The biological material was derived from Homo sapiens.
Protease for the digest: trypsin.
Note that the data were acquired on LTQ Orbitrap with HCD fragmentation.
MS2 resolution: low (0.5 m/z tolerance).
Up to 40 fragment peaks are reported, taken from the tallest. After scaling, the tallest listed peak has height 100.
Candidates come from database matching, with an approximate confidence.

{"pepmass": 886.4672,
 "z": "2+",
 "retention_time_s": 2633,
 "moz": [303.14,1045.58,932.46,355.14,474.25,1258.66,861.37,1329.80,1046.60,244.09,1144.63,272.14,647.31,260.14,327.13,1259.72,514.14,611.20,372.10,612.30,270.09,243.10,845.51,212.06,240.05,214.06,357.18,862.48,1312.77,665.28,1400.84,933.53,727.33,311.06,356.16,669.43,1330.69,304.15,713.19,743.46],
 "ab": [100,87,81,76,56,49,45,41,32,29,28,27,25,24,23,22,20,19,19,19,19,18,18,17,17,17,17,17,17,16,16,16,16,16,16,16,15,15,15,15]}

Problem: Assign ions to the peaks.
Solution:
303.14  y2
647.31  y5
861.37  y7
932.46  y8
1045.58  y9
1144.63  y10
1258.66  y11
1329.80  y12
665.28  y12++
1400.84  y13
244.09  b3
372.10  b4
514.14  b6
727.33  b8
743.46  y6-NH3
1312.77  y12-NH3
355.14  b4-NH3
611.20  b7-NH3
356.16  b4-NH3 isotope
862.48  y7 isotope
933.53  y8 isotope
1046.60  y9 isotope
1259.72  y11 isotope
1330.69  y12 isotope

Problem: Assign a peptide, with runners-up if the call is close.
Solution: GGEQAANVLATITKDQR
Posterior probability: 99%
Other contenders: nothing close

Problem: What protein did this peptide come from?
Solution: Methylcrotonoyl-CoA carboxylase beta chain, mitochondrial (MCCC2, Q9HCC0), residues 474 to 490.

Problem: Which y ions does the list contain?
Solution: y2, y5, y7, y8, y9, y10, y11, y12 and y13.

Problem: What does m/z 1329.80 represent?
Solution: At m/z 1329.80 the ion is y12, which denotes the last 12 residues (ANVLATITKDQR), charge 1+.

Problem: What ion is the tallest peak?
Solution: For m/z 303.14, the assignment is y2: the last 2 residues (QR), charge 1+.